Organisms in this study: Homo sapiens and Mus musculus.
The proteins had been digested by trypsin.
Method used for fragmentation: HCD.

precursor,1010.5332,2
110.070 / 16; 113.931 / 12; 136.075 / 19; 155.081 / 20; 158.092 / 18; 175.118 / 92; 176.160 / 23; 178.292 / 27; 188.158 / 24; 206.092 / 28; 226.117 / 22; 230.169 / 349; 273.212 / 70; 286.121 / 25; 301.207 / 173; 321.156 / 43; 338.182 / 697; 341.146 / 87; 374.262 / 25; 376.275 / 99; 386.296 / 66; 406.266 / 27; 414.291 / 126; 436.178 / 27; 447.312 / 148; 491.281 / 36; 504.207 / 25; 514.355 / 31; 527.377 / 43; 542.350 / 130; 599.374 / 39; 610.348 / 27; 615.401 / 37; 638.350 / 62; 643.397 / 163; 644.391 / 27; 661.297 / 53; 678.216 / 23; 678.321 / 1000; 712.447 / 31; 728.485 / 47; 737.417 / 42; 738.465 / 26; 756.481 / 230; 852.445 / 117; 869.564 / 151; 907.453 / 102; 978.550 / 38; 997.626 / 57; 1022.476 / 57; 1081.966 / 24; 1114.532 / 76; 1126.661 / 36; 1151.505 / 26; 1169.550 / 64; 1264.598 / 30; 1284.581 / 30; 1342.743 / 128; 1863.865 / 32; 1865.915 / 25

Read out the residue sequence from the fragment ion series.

Charge 2+ and m/z 1010.5332 put the neutral mass of the precursor at 2019.052 Da.

The y series is read from the C-terminus and starts from water plus a proton (19.018):
y1 175.118: +156.100 = R
y2 338.182: +163.064 = Y
y? 678.321: +340.139 = a gap (residues unknown)
y? 1151.505: +473.184 = a gap (residues unknown)
From the final y ion to the full peptide (MH+): 868.55 = a gap (residues unknown)

b series, read from the N-terminus, starting from a proton (1.007):
b1 301.207: +300.200 = A with the terminal +229.16
b2 414.291: +113.084 = L/I
b3 542.350: +128.059 = Q
b4 643.397: +101.047 = T
b5 756.481: +113.084 = L/I
b6 869.564: +113.083 = L/I
b7 997.626: +128.062 = Q
b8 1126.661: +129.035 = E
b10 1342.743: +216.082 = maybe D + T, or E + S; order not shown

The steps fix (tmt)-ALQTLLQE[216.082 Da][340.139 Da]YR, where a mass stands for residues that they leave open. Each L may be isoleucine.

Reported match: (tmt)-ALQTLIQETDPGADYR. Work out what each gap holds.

- TD: calculated 216.075, observed 216.082
- PGAD: calculated 340.138, observed 340.139
The whole peptide comes to 2019.048 Da, against 2019.052 measured.

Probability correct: 99%
Assignments: 136.08 [imm(Y)] | 155.08 [PG internal] | 158.09 [y1-NH3] | 175.12 [y1] | 226.12 [PGA internal] | 230.17 [tag ion] | 273.21 [a1] | 301.21 [b1] | 321.16 [y2-NH3] | 338.18 [y2] | 341.15 [DPGA internal] | 386.30 [a2] | 414.29 [b2] | 436.18 [y3-NH3] | 504.21 [PGADY internal] | 514.36 [a3] | 542.35 [b3] | 615.40 [a4] | 643.40 [b4] | 661.30 [y6-NH3] | 678.32 [y6] | 728.49 [a5] | 738.47 [b5-H2O] | 756.48 [b5] | 869.56 [b6] | 997.63 [b7] | 1126.66 [b8] | 1151.51 [y10] | 1342.74 [b10]